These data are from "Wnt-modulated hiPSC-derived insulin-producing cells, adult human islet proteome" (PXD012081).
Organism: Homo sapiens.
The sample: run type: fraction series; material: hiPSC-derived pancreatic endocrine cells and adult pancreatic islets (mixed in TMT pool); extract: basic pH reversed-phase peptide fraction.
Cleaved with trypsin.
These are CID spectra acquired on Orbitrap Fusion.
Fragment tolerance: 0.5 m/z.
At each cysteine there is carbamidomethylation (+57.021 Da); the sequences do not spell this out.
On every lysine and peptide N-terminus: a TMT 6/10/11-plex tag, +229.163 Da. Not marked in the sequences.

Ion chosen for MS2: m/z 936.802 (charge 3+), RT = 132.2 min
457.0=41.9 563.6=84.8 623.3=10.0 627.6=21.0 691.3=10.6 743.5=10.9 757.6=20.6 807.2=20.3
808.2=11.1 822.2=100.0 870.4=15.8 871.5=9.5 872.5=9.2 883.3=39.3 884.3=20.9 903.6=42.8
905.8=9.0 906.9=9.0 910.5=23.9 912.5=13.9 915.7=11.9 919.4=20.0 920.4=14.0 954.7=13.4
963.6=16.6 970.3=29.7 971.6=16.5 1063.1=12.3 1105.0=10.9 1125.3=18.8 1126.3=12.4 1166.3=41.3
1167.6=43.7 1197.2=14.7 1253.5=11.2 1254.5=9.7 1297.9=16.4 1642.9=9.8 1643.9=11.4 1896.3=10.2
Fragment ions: b7(2+) 563.6, y3 623.3, b8(2+) 627.6, b10(2+) 757.6, b11(2+) 822.2, b12(2+) 870.4, y5 883.3, y5 13C 884.3, b14-H2O(2+) or b14-NH3(2+) 954.7, b14(2+) 963.6, y6 970.3, b7 1125.3, b7 13C 1126.3, y8 1166.3, b8 1253.5, b8 13C 1254.5
Ranked matches:
1. RGFFICDQPYEPVSPYSCK (strong)
PTMs: only the fixed ones; Formula: C122[13C]8H192N28[15N]2O35S2; Monoisotopic mass: 2807.3817 Da; Intensity explained: 54%; Taxon: Homo sapiens; Measured neutral mass: 2807.384 Da; Stretches of unproven order: R1-D7, P9-Y10, P15-Y16, S17-K19